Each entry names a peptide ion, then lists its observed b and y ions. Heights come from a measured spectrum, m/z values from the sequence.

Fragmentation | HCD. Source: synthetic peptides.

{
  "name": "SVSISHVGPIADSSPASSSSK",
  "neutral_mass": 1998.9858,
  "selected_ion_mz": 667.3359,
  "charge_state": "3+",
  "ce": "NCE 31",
  "mz_array": [147.113, 187.108, 234.145, 274.140, 321.177, 332.169, 375.685, 408.209, 432.732, 495.241, 524.793, 566.278, 582.306, 611.315, 617.302, 663.331, 695.346, 710.383, 750.363, 763.876, 767.405, 807.392, 837.395, 863.934, 907.450, 952.422, 1023.459, 1048.579, 1163.605, 1233.596, 1290.617, 1389.686],
  "intensity_array": [1653, 5087, 1015, 946, 640, 4287, 587, 815, 497, 1617, 316, 1305, 1632, 782, 808, 9999, 558, 1394, 2737, 1621, 1937, 1943, 2810, 696, 5546, 2905, 2434, 558, 424, 524, 2008, 476],
  "ann": ["y1", "b2", "y2", "b3", "y3", "y7^2+", "y8^2+", "y4", "b9^2+", "y5", "b11^2+", "y6", "b12^2+", "b6", "y13^2+", "y7", "y15^2+", "b7", "y8", "y16^2+", "b8", "y17^2+", "y9", "y18^2+", "y19^2+", "y10", "y11", "b11", "b12", "y13", "y14", "y15"]
}

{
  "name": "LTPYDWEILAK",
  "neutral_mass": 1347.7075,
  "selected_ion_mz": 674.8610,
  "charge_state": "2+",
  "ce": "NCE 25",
  "mz_array": [147.113, 215.139, 218.150, 331.234, 444.318, 519.269, 567.795, 573.361, 618.319, 759.440, 776.361, 874.467, 905.404, 1037.530, 1131.572, 1134.583, 1235.631],
  "intensity_array": [72, 751, 84, 69, 76, 33, 9999, 76, 356, 195, 11, 618, 11, 346, 9, 1754, 34],
  "ann": ["y1", "b2", "y2", "y3", "y4", "y8^2+", "y9^2+", "y5", "y10^2+", "y6", "b6", "y7", "b7", "y8", "b9", "y9", "y10"]
}

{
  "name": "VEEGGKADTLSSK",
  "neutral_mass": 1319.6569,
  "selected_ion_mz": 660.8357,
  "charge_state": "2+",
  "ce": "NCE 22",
  "mz_array": [147.113, 229.118, 234.145, 321.177, 358.161, 434.261, 472.204, 482.259, 535.309, 546.780, 600.299, 611.302, 650.336, 671.336, 721.373, 786.363, 849.468, 887.411, 906.489, 963.511, 1000.495, 1087.527, 1092.553, 1174.559],
  "intensity_array": [464, 2002, 775, 906, 795, 112, 225, 1164, 2148, 9999, 604, 2074, 605, 344, 1764, 2036, 381, 202, 431, 1504, 454, 582, 1661, 402],
  "ann": ["y1", "b2", "y2", "y3", "b3", "y4", "b5", "y10^2+", "y5", "y11^2+", "b6", "y12^2+", "y6", "b7", "y7", "b8", "y8", "b9", "y9", "y10", "b10", "b11", "y11", "b12"]
}

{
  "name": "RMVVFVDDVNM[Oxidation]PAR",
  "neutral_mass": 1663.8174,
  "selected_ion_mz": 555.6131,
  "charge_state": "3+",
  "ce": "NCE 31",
  "mz_array": [175.119, 302.647, 317.181, 343.209, 352.181, 366.715, 387.217, 424.228, 486.286, 490.244, 604.287, 633.354, 661.815, 703.356, 732.423, 818.383, 847.449, 933.409, 962.476, 1032.478, 1061.545, 1175.588, 1179.546],
  "intensity_array": [1098, 559, 283, 4267, 186, 307, 955, 106, 4858, 1798, 5825, 9999, 185, 1825, 1617, 1159, 1434, 2531, 6235, 137, 468, 282, 324],
  "ann": ["y1", "y5^2+", "b5^2+", "y3", "y6^2+", "b6^2+", "b3", "b7^2+", "b4", "y4", "y5", "b5", "b11^2+", "y6", "b6", "y7", "b7", "y8", "b8", "y9", "b9", "b10", "y10"]
}

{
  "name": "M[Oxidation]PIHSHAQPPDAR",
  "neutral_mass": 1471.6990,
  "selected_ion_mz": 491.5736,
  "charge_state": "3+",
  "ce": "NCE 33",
  "mz_array": [175.119, 181.095, 229.622, 245.095, 246.156, 278.148, 291.639, 358.180, 360.168, 361.183, 395.687, 446.225, 458.236, 459.716, 489.741, 508.243, 555.289, 558.271, 582.270, 614.282, 614.813, 663.339, 683.347, 719.329, 754.384, 790.366, 891.443, 918.425, 978.475],
  "intensity_array": [695, 731, 389, 492, 9887, 3774, 204, 785, 1440, 595, 888, 746, 2217, 1321, 527, 109, 9999, 1938, 733, 195, 508, 1007, 1165, 555, 1272, 798, 487, 629, 382],
  "ann": ["y1", "y3^2+", "y4^2+", "b2", "y2", "y5^2+", "b5^2+", "b3", "b6^2+", "y3", "b7^2+", "y8^2+", "y4", "b8^2+", "y9^2+", "b9^2+", "y5", "y10^2+", "b5", "b11^2+", "y11^2+", "y12^2+", "y6", "b6", "y7", "b7", "y8", "b8", "y9"]
}

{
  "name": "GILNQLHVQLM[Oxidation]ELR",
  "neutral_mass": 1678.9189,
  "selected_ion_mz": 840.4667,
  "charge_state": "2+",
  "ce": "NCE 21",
  "mz_array": [175.119, 288.203, 417.246, 521.279, 526.298, 564.281, 639.382, 677.365, 698.872, 755.414, 776.441, 805.424, 875.510, 904.492, 1041.551, 1154.635, 1392.730, 1505.814],
  "intensity_array": [3632, 3181, 1495, 1223, 1693, 2130, 1844, 2234, 5776, 6264, 4675, 6786, 6811, 5341, 9999, 3122, 1565, 2444],
  "ann": ["y1", "y2", "y3", "y8^2+", "b5", "y4", "b6", "y5", "y11^2+", "y12^2+", "b7", "y6", "b8", "y7", "y8", "y9", "b12", "b13"]
}

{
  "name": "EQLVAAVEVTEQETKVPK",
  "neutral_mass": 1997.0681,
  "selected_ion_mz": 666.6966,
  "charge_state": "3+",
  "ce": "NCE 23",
  "mz_array": [147.113, 244.166, 258.108, 343.234, 371.193, 470.261, 530.288, 579.822, 644.343, 693.877, 729.396, 764.914, 814.449, 829.478, 870.991, 926.489, 1059.568],
  "intensity_array": [40, 528, 917, 72, 379, 223, 52, 131, 558, 883, 2915, 9999, 4279, 70, 3855, 60, 151],
  "ann": ["y1", "y2", "b2", "y3", "b3", "b4", "y9^2+", "y10^2+", "y11^2+", "y12^2+", "y13^2+", "y14^2+", "y15^2+", "y7", "y16^2+", "b17^2+", "y9"]
}

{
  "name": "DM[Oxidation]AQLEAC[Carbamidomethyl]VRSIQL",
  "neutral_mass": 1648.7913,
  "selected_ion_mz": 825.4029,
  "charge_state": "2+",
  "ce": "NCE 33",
  "mz_array": [260.160, 263.070, 334.107, 462.165, 575.249, 616.378, 639.284, 704.292, 715.446, 775.329, 875.477, 946.514, 1075.556, 1188.641, 1316.699, 1387.736, 1390.645],
  "intensity_array": [1238, 9999, 4270, 3296, 1511, 2284, 235, 277, 1138, 181, 2771, 5009, 5908, 4270, 1049, 1153, 391],
  "ann": ["y2", "b2", "b3", "b4", "b5", "y5", "b11^2+", "b6", "y6", "b7", "y7", "y8", "y9", "y10", "y11", "y12", "b12"]
}

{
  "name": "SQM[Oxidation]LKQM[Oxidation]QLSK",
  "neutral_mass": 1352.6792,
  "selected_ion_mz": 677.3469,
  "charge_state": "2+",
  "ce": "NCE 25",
  "mz_array": [147.113, 216.098, 234.145, 347.229, 363.133, 476.217, 504.236, 569.802, 604.294, 604.312, 622.323, 732.371, 750.381, 878.476, 991.560, 1007.465, 1120.549, 1138.596],
  "intensity_array": [2883, 5883, 7743, 1006, 5385, 3120, 1662, 9999, 3003, 3003, 1461, 1528, 7060, 5068, 3650, 1039, 4221, 3325],
  "ann": ["y1", "b2", "y2", "y3", "b3", "b4", "b8^2+", "y9^2+", "b10^2+", "b5", "y5", "b6", "y6", "y7", "y8", "b8", "b9", "y9"]
}

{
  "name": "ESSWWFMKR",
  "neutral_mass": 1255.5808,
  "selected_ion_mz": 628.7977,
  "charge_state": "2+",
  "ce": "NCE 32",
  "mz_array": [175.119, 217.082, 303.214, 304.114, 384.205, 434.254, 477.244, 520.760, 564.276, 581.323, 767.402, 953.481, 1040.513, 1127.546],
  "intensity_array": [2580, 704, 1354, 779, 840, 2323, 1328, 1366, 1452, 8134, 9999, 3015, 2286, 388],
  "ann": ["y1", "b2", "y2", "b3", "y5^2+", "y3", "y6^2+", "y7^2+", "y8^2+", "y4", "y5", "y6", "y7", "y8"]
}